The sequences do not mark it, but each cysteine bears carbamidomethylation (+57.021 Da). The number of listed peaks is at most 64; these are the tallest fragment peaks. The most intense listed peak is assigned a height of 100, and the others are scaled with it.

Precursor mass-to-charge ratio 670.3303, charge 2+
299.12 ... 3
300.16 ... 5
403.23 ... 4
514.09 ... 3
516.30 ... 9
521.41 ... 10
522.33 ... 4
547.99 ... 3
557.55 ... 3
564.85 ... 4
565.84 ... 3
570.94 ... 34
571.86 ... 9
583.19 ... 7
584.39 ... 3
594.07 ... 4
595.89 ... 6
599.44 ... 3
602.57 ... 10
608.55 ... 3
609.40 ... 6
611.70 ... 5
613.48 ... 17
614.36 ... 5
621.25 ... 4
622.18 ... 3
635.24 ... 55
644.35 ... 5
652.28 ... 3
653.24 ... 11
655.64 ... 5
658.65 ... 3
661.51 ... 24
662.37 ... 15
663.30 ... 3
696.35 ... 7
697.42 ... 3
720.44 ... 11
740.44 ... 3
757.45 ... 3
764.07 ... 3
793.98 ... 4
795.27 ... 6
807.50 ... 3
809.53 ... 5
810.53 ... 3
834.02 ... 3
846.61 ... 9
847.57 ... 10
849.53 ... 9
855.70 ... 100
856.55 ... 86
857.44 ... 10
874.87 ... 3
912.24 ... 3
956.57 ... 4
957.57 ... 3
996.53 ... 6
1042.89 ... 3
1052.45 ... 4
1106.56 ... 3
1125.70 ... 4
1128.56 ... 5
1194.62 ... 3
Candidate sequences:
#1 NPGDFLLSDFSK: fairly confident, 90%
PTMs: none | Precursor error: +0.3 ppm | Explained intensity: 16% | Cleavages seen: 7 of 11 | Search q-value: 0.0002 | Precursor neutral mass: 1338.646 Da | Residues the ladder does not order: G3-D4, S8-F10, S11-K12
Peak labels: 583.19 y5 | 696.35 y6 | 809.53 y7 | 956.57 y8 | 1128.56 y10 | 613.48 y11++ | 644.35 b6 | 757.45 b7 | 1106.56 b10 | 514.09 b5-NH3 | 740.44 b7-NH3 | 661.51 parent-H2O++ | 584.39 y5 isotope | 697.42 y6 isotope | 810.53 y7 isotope | 957.57 y8 isotope

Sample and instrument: Sample species: Ceratopteris richardii. The sample: run type: fraction series; material: frond extract; extract: native extract, size exclusion chromatography. The peptides result from digestion with trypsin. For these measurements the instrument was Orbitrap Fusion. MS2 resolution: low (0.5 m/z tolerance).